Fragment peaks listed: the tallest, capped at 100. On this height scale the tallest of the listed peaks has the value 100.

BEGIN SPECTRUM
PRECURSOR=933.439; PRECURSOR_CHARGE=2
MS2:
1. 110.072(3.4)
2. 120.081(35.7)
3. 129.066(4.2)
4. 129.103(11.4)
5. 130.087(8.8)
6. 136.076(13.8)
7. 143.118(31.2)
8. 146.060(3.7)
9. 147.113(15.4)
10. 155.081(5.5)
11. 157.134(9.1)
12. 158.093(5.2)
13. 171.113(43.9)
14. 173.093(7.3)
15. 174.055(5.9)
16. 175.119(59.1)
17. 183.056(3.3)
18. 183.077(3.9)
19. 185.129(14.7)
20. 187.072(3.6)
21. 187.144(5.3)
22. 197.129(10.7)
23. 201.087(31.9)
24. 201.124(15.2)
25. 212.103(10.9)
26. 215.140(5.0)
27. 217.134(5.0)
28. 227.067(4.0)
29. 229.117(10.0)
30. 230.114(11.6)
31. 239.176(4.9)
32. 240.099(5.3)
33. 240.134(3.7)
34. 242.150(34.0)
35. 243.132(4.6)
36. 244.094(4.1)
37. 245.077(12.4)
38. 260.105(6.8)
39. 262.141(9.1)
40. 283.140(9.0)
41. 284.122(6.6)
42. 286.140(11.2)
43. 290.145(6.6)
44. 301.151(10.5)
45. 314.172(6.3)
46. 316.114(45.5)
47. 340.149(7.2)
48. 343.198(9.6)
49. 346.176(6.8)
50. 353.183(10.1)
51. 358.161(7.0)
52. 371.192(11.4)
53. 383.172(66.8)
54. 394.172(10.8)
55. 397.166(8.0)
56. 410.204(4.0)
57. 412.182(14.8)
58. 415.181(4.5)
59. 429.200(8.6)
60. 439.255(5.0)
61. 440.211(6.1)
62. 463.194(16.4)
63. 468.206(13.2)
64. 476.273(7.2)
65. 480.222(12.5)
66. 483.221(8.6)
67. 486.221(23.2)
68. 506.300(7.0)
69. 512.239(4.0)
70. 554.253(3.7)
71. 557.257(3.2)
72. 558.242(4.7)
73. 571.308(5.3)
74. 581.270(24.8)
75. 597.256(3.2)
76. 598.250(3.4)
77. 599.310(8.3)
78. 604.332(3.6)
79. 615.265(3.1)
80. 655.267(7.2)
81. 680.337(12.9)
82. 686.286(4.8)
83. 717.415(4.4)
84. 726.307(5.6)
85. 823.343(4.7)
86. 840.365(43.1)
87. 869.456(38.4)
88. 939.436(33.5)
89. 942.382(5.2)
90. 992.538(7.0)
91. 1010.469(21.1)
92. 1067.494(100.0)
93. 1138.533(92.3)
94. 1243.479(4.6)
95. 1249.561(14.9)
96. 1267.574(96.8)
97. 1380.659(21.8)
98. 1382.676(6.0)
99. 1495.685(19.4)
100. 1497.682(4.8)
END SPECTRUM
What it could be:
1. GLAEDIEAGAVC[+57.0215]VTW[+3.9949]DR, 90%
Molecular formula: C78H124N22O29S
Monoisotopic mass: 1864.8625 Da
Matched intensity: 67%
Organism: Spodoptera frugiperda
Assignments: 129.066: internal AG | 143.118: a2 | 157.134: internal LA-CO | 158.093: y1-NH3 | 171.113: b2 | 173.093: internal AE-CO | 175.119: y1 | 183.077: internal AE-H2O | 185.129: internal LA | 201.087: internal AE | 201.124: internal VT | 215.140: internal IE-CO | 227.067: internal ED-H2O | 229.117: internal DI | 242.150: b3 | 243.132: internal IE | 245.077: internal ED | 260.105: internal VC[+57.0215] | 290.145: y2 | 314.172: internal LAE | 316.114: internal AED | 340.149: internal EDI-H2O | 343.198: a4 | 353.183: b4-H2O | 358.161: internal EDI | 371.192: b4 | 429.200: internal LAED | 463.194: y3-NH3 | 468.206: b5-H2O | 480.222: y3 | 486.221: b5 | 571.308: a6 | 581.270: y4 | 599.310: b6 | 680.337: y5 | 823.343: y6-NH3 | 840.365: y6 | 939.436: y7 | 1010.469: y8 | 1067.494: y9 | 1138.533: y10 | 1249.561: y11-H2O | 1267.574: y11 | 1380.659: y12 | 1495.685: y13

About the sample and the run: The study covers Spodoptera frugiperda and Trichoplusia ni. Conditions of this sample: strain: Sf21; material: cells; extract: tryptic peptides, high pH reversed-phase prefractionated; method: MaxQuant Andromeda peak list, HCD FTMS. Proteins were proteolysed with trypsin. Multiply charged fragments may be listed at their singly charged m/z, since the data were charge-deconvoluted.